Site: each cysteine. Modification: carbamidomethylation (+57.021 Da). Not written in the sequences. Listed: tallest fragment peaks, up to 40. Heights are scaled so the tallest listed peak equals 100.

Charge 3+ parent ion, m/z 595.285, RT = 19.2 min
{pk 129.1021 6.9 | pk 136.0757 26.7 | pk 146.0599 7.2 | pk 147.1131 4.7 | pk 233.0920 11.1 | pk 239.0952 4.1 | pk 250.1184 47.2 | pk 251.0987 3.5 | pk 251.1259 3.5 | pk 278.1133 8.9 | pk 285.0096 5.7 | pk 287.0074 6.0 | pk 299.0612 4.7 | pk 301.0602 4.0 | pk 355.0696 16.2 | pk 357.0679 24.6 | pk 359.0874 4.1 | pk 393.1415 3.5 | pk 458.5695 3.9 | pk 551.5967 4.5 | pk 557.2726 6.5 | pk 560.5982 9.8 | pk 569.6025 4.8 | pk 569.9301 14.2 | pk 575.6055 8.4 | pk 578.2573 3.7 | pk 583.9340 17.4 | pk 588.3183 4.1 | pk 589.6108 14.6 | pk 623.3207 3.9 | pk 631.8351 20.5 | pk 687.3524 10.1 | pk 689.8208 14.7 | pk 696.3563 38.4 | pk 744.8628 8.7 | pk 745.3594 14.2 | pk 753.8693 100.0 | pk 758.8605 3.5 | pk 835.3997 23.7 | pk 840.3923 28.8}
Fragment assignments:
y1 +K	147.1131
y10²⁺	588.3183
y11²⁺ +S	631.8351
y12²⁺ +E	696.3563
y13²⁺ +D	753.8693
y14²⁺ +Y	835.3997
y14³⁺	557.2726
b2 +NY	278.1133
b3 +D	393.1415
y1-H2O	129.1021
y11-NH3²⁺	623.3207
y12-H2O²⁺	687.3524
y13-H2O²⁺	744.8628
y13-NH3²⁺	745.3594
a2	250.1184
p-NH3³⁺	589.6108
immonium Y	136.0757
Peptide: NYDESGSPRRTTCLK
Confidence: probable, 90%
Lower-ranked matches: none
PTMs: only the fixed ones | Molecular formula: C72H118N24O27S | Theoretical neutral mass: 1782.8319 Da | Cleavages seen: 6 of 14 | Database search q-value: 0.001 | Organism: Homo sapiens | Observed mass: 1782.833 Da | Residues the ladder does not order: G6-L14

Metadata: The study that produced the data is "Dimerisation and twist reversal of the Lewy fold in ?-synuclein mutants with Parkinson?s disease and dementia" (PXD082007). Sample from Homo sapiens. Sample details: material: brain; extract: sarkosyl-insoluble fraction; method: label-free LC-MS/MS, Q Exactive Plus. Proteolysis was carried out with trypsin. Fragment ions were generated by HCD.